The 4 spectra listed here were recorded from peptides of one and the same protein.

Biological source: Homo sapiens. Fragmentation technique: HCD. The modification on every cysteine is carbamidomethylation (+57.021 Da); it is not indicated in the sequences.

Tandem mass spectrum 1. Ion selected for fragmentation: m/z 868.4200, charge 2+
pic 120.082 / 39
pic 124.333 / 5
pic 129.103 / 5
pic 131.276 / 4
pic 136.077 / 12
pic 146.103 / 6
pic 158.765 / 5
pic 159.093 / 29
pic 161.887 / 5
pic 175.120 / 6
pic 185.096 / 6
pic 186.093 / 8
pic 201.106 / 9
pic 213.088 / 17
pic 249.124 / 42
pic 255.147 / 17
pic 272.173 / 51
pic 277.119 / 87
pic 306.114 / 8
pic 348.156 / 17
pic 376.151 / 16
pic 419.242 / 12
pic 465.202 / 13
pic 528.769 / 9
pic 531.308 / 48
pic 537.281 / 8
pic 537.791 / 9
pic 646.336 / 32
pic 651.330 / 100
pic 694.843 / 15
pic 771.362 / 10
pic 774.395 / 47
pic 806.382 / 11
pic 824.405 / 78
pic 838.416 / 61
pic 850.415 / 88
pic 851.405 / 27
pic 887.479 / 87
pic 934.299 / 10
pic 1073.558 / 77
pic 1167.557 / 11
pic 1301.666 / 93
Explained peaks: 175.12 y1 +R; 272.17 y2 +P; 531.31 y4 +MK; 646.34 y5 +D; 774.40 y6 +Q; 887.48 y7 +L; 1073.56 y8 +W; 537.28 y8++; 651.33 y10++ +PM; 694.84 y11++ +S; 277.12 b2 +FE; 348.16 b3 +A; 255.15 y2-NH3; 528.77 y8-NH3++; 249.12 a2; 120.08 imm. F; 159.09 imm. W
Candidate: FEASPMWLQDMKPR - 0.99

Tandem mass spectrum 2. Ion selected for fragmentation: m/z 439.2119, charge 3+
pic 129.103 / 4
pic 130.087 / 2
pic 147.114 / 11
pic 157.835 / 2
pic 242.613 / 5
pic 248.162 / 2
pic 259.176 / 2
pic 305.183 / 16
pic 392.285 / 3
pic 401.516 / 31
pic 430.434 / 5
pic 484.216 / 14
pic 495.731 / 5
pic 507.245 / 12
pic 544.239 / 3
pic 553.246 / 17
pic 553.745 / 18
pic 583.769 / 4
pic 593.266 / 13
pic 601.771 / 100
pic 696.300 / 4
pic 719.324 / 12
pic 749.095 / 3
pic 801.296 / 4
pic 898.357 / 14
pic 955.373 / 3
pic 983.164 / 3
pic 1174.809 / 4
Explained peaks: 147.11 y1 +K; 248.16 y2 +T; 305.18 y3 +G; 507.25 y5 +SD; 719.32 y7 +PD; 495.73 y9++ +RD; 553.25 y10++ +D; 601.77 y11++ +P; 401.52 y11+++; 129.10 y1-H2O; 130.09 y1-NH3; 544.24 y10-H2O++; 484.22 internal PDRD; 696.30 internal PDRDPD; 553.75 y10++ isotope
Candidate: LPDRDPDSDGTK - 0.99

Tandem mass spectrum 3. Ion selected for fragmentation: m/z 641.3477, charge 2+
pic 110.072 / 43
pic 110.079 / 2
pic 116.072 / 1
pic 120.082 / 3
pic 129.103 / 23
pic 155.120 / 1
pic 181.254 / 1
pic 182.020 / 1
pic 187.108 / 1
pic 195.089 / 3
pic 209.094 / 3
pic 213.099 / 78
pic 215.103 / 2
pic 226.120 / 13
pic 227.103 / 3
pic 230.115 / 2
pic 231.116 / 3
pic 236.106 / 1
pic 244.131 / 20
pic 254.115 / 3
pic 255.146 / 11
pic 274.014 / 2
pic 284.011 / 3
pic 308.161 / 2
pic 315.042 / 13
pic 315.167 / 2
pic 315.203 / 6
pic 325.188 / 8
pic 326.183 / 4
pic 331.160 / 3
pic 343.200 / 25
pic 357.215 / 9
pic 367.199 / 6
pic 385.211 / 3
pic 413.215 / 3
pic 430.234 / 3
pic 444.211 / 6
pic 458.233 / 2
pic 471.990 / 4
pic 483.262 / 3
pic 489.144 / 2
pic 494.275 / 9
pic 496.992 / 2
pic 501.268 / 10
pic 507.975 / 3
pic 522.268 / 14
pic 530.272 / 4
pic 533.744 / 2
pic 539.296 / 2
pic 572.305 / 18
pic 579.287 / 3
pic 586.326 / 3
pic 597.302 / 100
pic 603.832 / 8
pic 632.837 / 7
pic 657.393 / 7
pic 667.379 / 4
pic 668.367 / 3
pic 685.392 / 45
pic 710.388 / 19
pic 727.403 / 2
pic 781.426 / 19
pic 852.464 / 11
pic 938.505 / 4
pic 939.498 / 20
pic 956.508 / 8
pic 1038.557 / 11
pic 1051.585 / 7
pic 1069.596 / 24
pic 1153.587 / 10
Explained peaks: 213.10 y2 +HG; 326.18 y3 +I; 413.22 y4 +S; 597.30 y6 +PS; 710.39 y7 +I; 781.43 y8 +A; 852.46 y9 +A; 939.50 y10 +S; 1038.56 y11 +V; 1153.59 y12 +N[Deamidated]; 244.13 b2 +KN[Deamidated]; 343.20 b3 +V; 430.23 b4 +S; 501.27 b5 +A; 572.31 b6 +A; 685.39 b7 +I; 956.51 b10 +PSS; 1069.60 b11 +I; 603.83 b12++ +H; 195.09 y2-H2O; 579.29 y6-H2O; 226.12 b2-H2O; 227.10 b2-NH3; 325.19 b3-H2O; 483.26 b5-H2O; 667.38 b7-H2O; 668.37 b7-NH3; 938.51 b10-H2O; 1051.59 b11-H2O; 315.20 a3; 657.39 a7; 632.84 prec-NH3++; 187.11 internal VS; 215.10 internal N[Deamidated]V; 230.12 internal SAA; 385.21 internal IPSS; 522.27 internal PSSIH; 110.07 imm. H
Candidate: KN[Deamidated]VSAAIPSSIHG - 0.99

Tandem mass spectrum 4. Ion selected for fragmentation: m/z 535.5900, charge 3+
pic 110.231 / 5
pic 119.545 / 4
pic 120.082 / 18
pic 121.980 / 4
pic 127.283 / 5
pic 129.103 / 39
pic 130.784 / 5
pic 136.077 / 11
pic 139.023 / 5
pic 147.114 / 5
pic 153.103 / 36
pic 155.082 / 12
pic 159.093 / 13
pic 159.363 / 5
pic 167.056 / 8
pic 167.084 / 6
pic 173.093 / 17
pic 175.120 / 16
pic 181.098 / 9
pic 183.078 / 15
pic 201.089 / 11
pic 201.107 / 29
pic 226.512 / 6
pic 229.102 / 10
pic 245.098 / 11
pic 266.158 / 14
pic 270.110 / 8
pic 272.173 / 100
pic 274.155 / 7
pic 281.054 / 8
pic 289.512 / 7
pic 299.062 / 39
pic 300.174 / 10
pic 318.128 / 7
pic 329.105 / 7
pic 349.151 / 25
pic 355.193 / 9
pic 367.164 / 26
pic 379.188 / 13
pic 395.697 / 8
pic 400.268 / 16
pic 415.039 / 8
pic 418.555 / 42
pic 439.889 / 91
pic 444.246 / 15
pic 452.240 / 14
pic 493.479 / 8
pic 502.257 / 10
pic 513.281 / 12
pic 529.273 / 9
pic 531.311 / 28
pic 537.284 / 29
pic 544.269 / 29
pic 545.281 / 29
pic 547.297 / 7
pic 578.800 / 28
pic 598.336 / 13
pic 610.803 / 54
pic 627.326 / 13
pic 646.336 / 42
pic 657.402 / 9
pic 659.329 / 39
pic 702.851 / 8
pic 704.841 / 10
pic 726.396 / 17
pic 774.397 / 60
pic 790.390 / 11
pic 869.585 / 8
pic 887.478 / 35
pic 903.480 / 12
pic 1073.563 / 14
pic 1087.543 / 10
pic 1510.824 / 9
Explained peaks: 175.12 y1 +R; 272.17 y2 +P; 400.27 y3 +K; 531.31 y4 +M; 266.16 y4++; 646.34 y5 +D; 774.40 y6 +Q; 887.48 y7 +L; 444.25 y7++; 1073.56 y8 +W; 537.28 y8++; 610.80 y9++ +M[Oxidation]; 659.33 y10++ +P; 439.89 y10+++; 702.85 y11++ +S; 201.09 b2 +EA; 379.19 y6-NH3++; 578.80 y9-CH4SO++; 183.08 b2-H2O; 270.11 b3-H2O; 367.16 b4-H2O; 173.09 a2; 245.10 internal PM[Oxidation]; 300.17 internal WL; 159.09 imm. W
Candidate: EASPM[Oxidation]WLQDMKPR - 0.90

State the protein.
V-set and transmembrane domain-containing protein 2A (VSTM2A, Q8TAG5).

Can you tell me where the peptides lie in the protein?
LPDRDPDSDGTK (86-97), FEASPMWLQDMKPR (160-173), EASPMWLQDMKPR (161-173), KNVSAAIPSSIHG (174-186).

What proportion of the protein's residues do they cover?
They account for 39 of the protein's 236 residues (17%).